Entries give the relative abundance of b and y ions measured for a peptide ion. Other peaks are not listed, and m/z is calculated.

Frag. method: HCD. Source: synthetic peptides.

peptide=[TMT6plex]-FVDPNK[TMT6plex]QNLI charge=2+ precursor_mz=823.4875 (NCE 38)
377.239=350 (b1)
476.307=160 (b2)
580.347=70 (b6 2+)
591.334=999 (b3)
644.377=110 (b7 2+)
688.387=20 (b4)
701.398=280 (b8 2+)
757.940=100 (b9 2+)
802.430=30 (b5)
844.545=50 (y5)
958.588=30 (y6)
1055.641=470 (y7)
1170.668=60 (y8)
1269.736=40 (y9)

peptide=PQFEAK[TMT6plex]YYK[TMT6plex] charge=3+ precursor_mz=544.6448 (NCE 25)
226.119=350 (b2)
373.187=60 (b3)
376.276=80 (y1)
465.766=150 (b6 2+)
530.334=120 (y4 2+)
547.298=80 (b7 2+)
565.852=190 (y5 2+)
573.267=20 (b5)
628.829=30 (b8 2+)
630.374=230 (y6 2+)
702.402=130 (y3)
703.908=999 (y7 2+)
767.937=170 (y8 2+)

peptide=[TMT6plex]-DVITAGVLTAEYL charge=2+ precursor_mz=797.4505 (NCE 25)
132.102=82 (y1)
295.165=530 (y2)
709.377=102 (y6)
729.434=163 (b5)
786.456=285 (b6)
885.524=999 (b7)
998.608=693 (b8)
1099.656=285 (b9)
1170.693=102 (b10)
1299.736=367 (b11)

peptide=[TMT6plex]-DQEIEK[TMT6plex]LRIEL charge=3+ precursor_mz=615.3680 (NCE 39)
132.102=90 (y1)
261.145=60 (y2)
345.197=739 (b1)
374.229=40 (y3)
473.256=370 (b2)
500.839=340 (y6 2+)
530.330=150 (y4)
565.361=250 (y7 2+)
601.345=849 (b6 2+)
602.298=999 (b3)
621.903=360 (y8 2+)
643.414=130 (y5)
657.887=460 (b7 2+)
686.424=120 (y9 2+)
715.382=290 (b4)
750.453=519 (y10 2+)
1129.714=80 (y7)

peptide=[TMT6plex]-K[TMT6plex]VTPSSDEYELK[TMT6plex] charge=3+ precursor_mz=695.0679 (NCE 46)
294.218=679 (b1 2+)
343.752=430 (b2 2+)
376.276=999 (y1)
394.276=599 (b3 2+)
442.802=20 (b4 2+)
486.318=210 (b5 2+)
489.360=739 (y2)
529.834=100 (b6 2+)
587.348=779 (b7 2+)
587.428=739 (b1)
618.402=420 (y3)
651.869=300 (b8 2+)
686.497=310 (b2)
733.401=20 (b9 2+)
781.466=230 (y4)
787.544=210 (b3)
910.508=100 (y5)
1025.535=40 (y6)
1112.567=40 (y7)
1173.688=170 (b7)
1199.599=40 (y8)
1296.652=70 (y9)
1302.731=40 (b8)
1397.700=20 (y10)

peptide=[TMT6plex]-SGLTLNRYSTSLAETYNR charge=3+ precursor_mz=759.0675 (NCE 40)
175.119=999 (y1)
289.162=103 (y2)
317.202=191 (b1)
374.224=235 (b2)
452.225=103 (y3)
486.295=147 (b7 2+)
487.308=500 (b3)
553.273=500 (y4)
567.827=15 (b8 2+)
588.355=764 (b4)
611.343=44 (b9 2+)
661.867=73 (b10 2+)
682.315=147 (y5)
701.440=338 (b5)
705.383=397 (b11 2+)
730.860=29 (y12 2+)
753.353=367 (y6)
761.925=294 (b12 2+)
797.444=397 (b13 2+)
815.482=235 (b6)
844.424=44 (y14 2+)
861.965=338 (b14 2+)
866.437=191 (y7)
894.947=44 (y15 2+)
912.489=88 (b15 2+)
953.469=264 (y8)
980.000=59 (y17 2+)
994.020=29 (b16 2+)
1051.042=162 (b17 2+)
1054.516=220 (y9)
1141.548=367 (y10)
1304.612=264 (y11)
1409.759=44 (b11)

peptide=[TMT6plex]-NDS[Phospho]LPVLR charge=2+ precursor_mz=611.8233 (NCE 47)
175.119=999 (y1)
288.203=100 (y2)
344.213=190 (b1)
459.240=360 (b2)
484.324=180 (y4)
597.408=60 (y5)

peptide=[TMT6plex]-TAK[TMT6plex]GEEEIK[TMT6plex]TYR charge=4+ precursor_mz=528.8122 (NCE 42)
175.119=999 (y1)
331.218=233 (b1)
338.182=144 (y2)
380.260=122 (b3 2+)
402.255=78 (b2)
408.771=111 (b4 2+)
439.230=100 (y3)
455.290=222 (y5 2+)
473.292=344 (b5 2+)
519.811=255 (y6 2+)
537.813=455 (b6 2+)
558.673=422 (b9 3+)
570.998=55 (y10 3+)
584.332=211 (y7 2+)
592.355=233 (b10 3+)
594.677=155 (y11 3+)
602.335=766 (b7 2+)
646.710=422 (b11 3+)
658.877=122 (b8 2+)
677.364=133 (y9 2+)
796.488=89 (y4)
891.512=255 (y11 2+)
1038.615=89 (y6)
1167.657=67 (y7)
1353.721=122 (y9)

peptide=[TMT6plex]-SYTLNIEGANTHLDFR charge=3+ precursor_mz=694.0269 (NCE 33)
175.119=70 (y1)
317.202=30 (b1)
322.187=849 (y2)
344.182=80 (y5 2+)
394.706=50 (y6 2+)
437.214=80 (y3)
451.728=30 (y7 2+)
480.266=80 (b2)
515.757=80 (y9 2+)
550.298=130 (y4)
580.278=50 (y10 2+)
581.313=400 (b3)
636.820=20 (y11 2+)
687.357=170 (y5)
694.397=999 (b4)
765.891=40 (b12 2+)
788.405=100 (y6)
808.440=849 (b5)
879.947=210 (b14 2+)
902.448=160 (y7)
921.524=140 (b6)
973.485=60 (y8)
1030.506=340 (y9)
1050.567=90 (b7)
1107.588=40 (b8)
1159.549=200 (y10)
1178.625=40 (b9)
1272.633=40 (y11)
1292.668=30 (b10)